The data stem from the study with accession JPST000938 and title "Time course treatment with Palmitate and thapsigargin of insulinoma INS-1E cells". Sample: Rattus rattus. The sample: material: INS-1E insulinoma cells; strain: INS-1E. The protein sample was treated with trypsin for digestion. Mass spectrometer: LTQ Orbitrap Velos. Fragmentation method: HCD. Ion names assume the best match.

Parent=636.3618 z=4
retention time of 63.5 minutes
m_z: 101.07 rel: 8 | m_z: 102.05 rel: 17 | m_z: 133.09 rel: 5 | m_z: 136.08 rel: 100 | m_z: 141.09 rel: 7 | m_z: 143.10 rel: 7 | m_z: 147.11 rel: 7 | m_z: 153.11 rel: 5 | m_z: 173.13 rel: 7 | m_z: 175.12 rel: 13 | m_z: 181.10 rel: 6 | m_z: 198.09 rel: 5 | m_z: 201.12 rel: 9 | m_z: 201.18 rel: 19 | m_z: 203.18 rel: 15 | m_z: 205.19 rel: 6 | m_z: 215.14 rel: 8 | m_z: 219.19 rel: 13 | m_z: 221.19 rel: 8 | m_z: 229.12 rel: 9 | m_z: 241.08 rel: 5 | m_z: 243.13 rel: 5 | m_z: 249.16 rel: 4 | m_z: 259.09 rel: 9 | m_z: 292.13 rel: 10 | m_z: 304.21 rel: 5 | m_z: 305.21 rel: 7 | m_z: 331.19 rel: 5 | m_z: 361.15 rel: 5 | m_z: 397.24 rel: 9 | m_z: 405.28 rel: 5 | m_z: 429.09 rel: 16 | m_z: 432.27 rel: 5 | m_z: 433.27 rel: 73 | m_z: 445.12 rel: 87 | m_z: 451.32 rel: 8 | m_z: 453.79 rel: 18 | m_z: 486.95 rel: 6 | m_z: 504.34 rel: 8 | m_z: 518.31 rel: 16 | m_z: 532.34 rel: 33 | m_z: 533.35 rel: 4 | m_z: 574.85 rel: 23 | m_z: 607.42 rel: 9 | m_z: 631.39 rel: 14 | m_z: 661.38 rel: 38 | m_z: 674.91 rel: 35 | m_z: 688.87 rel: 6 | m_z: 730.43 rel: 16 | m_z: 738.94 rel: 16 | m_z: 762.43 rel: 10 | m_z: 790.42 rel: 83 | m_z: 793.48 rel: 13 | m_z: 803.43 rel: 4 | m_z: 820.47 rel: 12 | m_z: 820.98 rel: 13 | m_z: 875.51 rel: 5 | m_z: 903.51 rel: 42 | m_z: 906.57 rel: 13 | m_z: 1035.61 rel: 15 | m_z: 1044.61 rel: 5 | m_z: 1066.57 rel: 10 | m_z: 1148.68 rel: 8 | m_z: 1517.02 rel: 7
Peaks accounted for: y(1) +R (175.12), y(2) +K[iTRAQ8plex] (607.42), y(2)++ (304.21), y(4) +GE (793.48), y(4)++ (397.24), y(5) +L (906.57), y(5)++ (453.79), y(6) +E (1035.61), y(6)++ (518.31), y(7) +L (1148.68), y(7)++ (574.85), y(8)++ +L (631.39), y(9)++ +S (674.91), y(10)++ +Q (738.94), y(11)++ +Y (820.47), b(1) +[iTRAQ8plex]-Q (433.27), b(2) +V (532.34), b(3) +E (661.38), b(4) +E (790.42), b(5) +L (903.51), b(6) +Y (1066.57), y(10)-NH3++ (730.43), a(1) (405.28), a(2) (504.34), a(4) (762.43), a(5) (875.51), int(SL-CO) (173.13), int(SL) (201.12), int(EL-CO) (215.14), int(VE) (229.12), int(EE-H2O) (241.08), int(EL) (243.13), int(EE) (259.09), int(YQ) (292.13), Q immonium (101.07), E immonium (102.05), Y immonium (136.08), tag ion (305.21), y(11)++ iso1 (820.98)
Candidate: [iTRAQ8plex]-QVEELYQSLLELGEK[iTRAQ8plex]R
Conf.: near certain
Elemental formula: C99[13C]14H188N28[15N]2O35 | Calculated mass: 2541.4264 Da | Explained intensity: 74% | Bonds covered: 14 of 15 | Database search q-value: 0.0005 | Neutral mass: 2541.418 Da | Order not shown by the fragments: G13-E14